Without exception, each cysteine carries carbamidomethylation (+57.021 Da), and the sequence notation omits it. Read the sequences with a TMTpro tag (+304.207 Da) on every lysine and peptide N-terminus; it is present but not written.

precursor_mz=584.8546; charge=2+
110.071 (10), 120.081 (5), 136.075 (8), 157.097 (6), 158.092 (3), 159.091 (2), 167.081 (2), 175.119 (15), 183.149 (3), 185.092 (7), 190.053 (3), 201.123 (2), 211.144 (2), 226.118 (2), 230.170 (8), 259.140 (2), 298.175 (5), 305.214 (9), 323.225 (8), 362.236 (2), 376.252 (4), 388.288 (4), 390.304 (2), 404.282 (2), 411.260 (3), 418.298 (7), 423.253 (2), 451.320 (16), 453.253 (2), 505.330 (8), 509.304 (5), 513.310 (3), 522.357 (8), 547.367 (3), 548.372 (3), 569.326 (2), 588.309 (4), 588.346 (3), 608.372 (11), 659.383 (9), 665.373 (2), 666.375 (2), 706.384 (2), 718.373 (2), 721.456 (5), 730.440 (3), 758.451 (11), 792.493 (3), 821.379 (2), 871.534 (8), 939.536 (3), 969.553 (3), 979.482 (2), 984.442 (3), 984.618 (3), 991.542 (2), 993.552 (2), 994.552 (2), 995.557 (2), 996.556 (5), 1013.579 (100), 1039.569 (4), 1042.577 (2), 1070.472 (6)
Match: GFVIATTR 0.90
Formula: C47[13C]7H90N12[15N]2O14
Backbone bonds with an ion: 6 of 7
Protein: Vacuolar protein sorting-associated protein 18 homolog (Vps18, Q8R307)
Position in protein: 218-225
Measured neutral mass: 1167.695 Da
Order taken from the database: none
Peaks accounted for:
110.071 10 unassigned
120.081 5 F immonium
136.075 8 unassigned
157.097 6 unassigned
158.092 3 y1-NH3
159.091 2 unassigned
167.081 2 unassigned
175.119 15 y1
183.149 3 unassigned
185.092 7 unassigned
190.053 3 unassigned
201.123 2 unassigned
211.144 2 unassigned
226.118 2 unassigned
230.170 8 unassigned
259.140 2 y2-NH3
298.175 5 unassigned
305.214 9 tag ion
323.225 8 unassigned
362.236 2 b1
376.252 4 unassigned
388.288 4 unassigned
390.304 2 unassigned
404.282 2 unassigned
411.260 3 unassigned
418.298 7 unassigned
423.253 2 unassigned
451.320 16 unassigned
453.253 2 unassigned
505.330 8 unassigned
509.304 5 b2
513.310 3 unassigned
522.357 8 unassigned
547.367 3 unassigned
548.372 3 unassigned
569.326 2 unassigned
588.309 4 unassigned
588.346 3 unassigned
608.372 11 b3
659.383 9 unassigned
665.373 2 unassigned
666.375 2 unassigned
706.384 2 unassigned
718.373 2 unassigned
721.456 5 b4
730.440 3 unassigned
758.451 11 unassigned
792.493 3 b5
821.379 2 unassigned
871.534 8 unassigned
939.536 3 unassigned
969.553 3 unassigned
979.482 2 unassigned
984.442 3 unassigned
984.618 3 unassigned
991.542 2 unassigned
993.552 2 unassigned
994.552 2 unassigned
995.557 2 unassigned
996.556 5 unassigned
1013.579 100 unassigned
1039.569 4 unassigned
1042.577 2 unassigned
1070.472 6 unassigned

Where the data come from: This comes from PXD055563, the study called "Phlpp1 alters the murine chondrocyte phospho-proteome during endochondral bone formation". In terms of species, the sample is from Mus musculus. Sample conditions: material: chondrocytes; extract: total protein (unenriched); fraction: 02. The proteins were cleaved with trypsin. Instrument used: Orbitrap Fusion Lumos.